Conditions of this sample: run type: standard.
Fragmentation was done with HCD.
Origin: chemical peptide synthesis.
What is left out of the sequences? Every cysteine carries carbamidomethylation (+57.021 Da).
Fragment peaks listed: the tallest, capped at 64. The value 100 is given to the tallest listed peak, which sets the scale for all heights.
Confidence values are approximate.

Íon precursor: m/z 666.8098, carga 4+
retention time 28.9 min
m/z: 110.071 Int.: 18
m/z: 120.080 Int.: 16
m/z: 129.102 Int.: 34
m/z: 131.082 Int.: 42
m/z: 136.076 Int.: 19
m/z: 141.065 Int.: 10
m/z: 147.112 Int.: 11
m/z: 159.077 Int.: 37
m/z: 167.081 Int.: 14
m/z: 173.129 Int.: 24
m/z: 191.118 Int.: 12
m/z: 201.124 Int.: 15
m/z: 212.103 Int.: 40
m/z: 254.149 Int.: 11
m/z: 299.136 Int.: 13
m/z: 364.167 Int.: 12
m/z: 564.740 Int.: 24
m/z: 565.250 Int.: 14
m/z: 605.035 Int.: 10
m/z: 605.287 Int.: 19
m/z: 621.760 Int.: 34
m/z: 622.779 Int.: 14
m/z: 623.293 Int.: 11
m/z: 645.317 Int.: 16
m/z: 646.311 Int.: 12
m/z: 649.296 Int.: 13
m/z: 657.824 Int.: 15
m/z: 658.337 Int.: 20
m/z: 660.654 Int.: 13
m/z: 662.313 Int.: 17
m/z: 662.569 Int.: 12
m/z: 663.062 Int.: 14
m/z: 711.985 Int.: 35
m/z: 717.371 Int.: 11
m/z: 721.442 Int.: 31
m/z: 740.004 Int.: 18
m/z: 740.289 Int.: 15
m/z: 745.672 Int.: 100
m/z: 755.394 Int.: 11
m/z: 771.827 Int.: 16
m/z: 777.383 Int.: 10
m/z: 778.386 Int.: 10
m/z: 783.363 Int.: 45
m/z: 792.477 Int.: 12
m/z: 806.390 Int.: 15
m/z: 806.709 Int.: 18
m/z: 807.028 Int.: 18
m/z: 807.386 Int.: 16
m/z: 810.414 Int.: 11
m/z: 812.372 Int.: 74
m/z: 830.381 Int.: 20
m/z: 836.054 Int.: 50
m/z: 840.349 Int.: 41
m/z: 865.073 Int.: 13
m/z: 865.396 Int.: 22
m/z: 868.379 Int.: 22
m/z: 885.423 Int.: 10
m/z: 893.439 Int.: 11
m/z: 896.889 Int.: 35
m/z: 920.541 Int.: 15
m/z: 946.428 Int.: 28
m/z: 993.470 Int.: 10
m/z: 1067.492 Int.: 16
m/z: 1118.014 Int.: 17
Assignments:
110.071,Imm-H
129.102,y1-H2O
131.082,a2
136.076,Imm-Y
141.065,b2-H2O
147.112,y1
159.077,b2
173.129,internal SL-CO
201.124,internal SL
212.103,b3-H2O
299.136,b4-H2O
364.167,y3
564.740,y9²⁺
621.760,y10²⁺
645.317,b7
662.313,parent-H2O⁴⁺
662.569,parent-H2O⁴⁺ 13C
711.985,y18³⁺
745.672,y19³⁺
771.827,y13²⁺
783.363,y20³⁺
812.372,y21³⁺
836.054,y22³⁺
840.349,y14²⁺
865.073,y23³⁺
868.379,y7
896.889,y15²⁺
946.428,y16²⁺
1067.492,y18²⁺
1118.014,y19²⁺
Sequence: ASASLTNQVIHNADNPYKCSECGK
Certainty: 99%
Mods: only the fixed ones; Molecular formula: C109H174N34O40S2; Mass error: +1.2 ppm; Intensity explained: 64%; Bonds covered: 16 of 23; Precursor neutral mass: 2663.210 Da